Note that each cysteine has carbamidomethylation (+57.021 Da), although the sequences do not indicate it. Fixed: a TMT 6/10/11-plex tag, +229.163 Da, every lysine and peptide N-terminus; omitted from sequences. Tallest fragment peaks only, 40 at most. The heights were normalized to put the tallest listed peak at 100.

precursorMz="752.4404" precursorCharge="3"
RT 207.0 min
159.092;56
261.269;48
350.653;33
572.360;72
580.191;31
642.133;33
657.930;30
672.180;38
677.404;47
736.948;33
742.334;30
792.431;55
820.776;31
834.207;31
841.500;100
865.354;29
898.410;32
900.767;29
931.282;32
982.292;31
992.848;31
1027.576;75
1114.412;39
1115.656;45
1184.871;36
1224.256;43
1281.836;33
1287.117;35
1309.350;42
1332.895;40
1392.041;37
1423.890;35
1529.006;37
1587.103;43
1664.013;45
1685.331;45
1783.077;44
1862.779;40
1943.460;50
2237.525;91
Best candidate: TLQPTAWIPLIDATEK - probable
Formula: C99[13C]8H173N21[15N]2O29
Theoretical neutral mass: 2254.2979 Da
Explained intensity: 26%
Backbone bonds with an ion: 6 of 15
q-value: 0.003
Taxon: Mytilus galloprovincialis
Peak assignments: 159.092 (W immonium), 572.360 (b3), 677.404 (y4), 792.431 (y5), 841.500 (b6), 1027.576 (b7), 1115.656 (y8)

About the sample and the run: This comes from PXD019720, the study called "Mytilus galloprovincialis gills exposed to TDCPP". Organism(s): Mytilus galloprovincialis. Conditions of this sample: run type: fraction series; material: gills; mixed conditions: control, solvent control (acetone) and TDCPP 10 µg/L at 7 and 28 days; extract: high pH reversed-phase peptide fraction; fraction: fraction 6. Protease: trypsin. Run on LTQ Orbitrap Elite.